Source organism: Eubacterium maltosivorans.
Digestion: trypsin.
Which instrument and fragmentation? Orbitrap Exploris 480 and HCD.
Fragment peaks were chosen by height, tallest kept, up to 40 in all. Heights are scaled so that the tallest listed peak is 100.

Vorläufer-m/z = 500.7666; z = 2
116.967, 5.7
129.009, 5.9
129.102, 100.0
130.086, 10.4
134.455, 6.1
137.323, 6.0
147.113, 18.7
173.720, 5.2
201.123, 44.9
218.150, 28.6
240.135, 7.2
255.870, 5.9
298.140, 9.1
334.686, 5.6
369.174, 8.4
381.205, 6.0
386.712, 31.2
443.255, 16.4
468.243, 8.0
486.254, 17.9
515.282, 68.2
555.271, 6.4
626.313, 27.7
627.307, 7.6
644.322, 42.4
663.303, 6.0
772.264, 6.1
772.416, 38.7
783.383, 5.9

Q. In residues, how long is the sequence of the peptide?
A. 9 residues.

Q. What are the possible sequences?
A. {"DLKEPAEAK": "confident, 99%"}

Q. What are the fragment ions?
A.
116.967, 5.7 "unassigned"
129.009, 5.9 "unassigned"
129.102, 100.0 "y1-H2O"
130.086, 10.4 "y1-NH3"
134.455, 6.1 "unassigned"
137.323, 6.0 "unassigned"
147.113, 18.7 "y1"
173.720, 5.2 "unassigned"
201.123, 44.9 "a2"
218.150, 28.6 "y2"
240.135, 7.2 "unassigned"
255.870, 5.9 "unassigned"
298.140, 9.1 "int EPA"
334.686, 5.6 "unassigned"
369.174, 8.4 "int PAEA"
381.205, 6.0 "unassigned"
386.712, 31.2 "y7++"
443.255, 16.4 "y8++"
468.243, 8.0 "b4-H2O"
486.254, 17.9 "b4"
515.282, 68.2 "y5"
555.271, 6.4 "unassigned"
626.313, 27.7 "y6-H2O"
627.307, 7.6 "unassigned"
644.322, 42.4 "y6"
663.303, 6.0 "unassigned"
772.264, 6.1 "unassigned"
772.416, 38.7 "y7"
783.383, 5.9 "b7"

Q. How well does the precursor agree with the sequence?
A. m/z calculated: 500.7691. Resulting error: -5.0 ppm.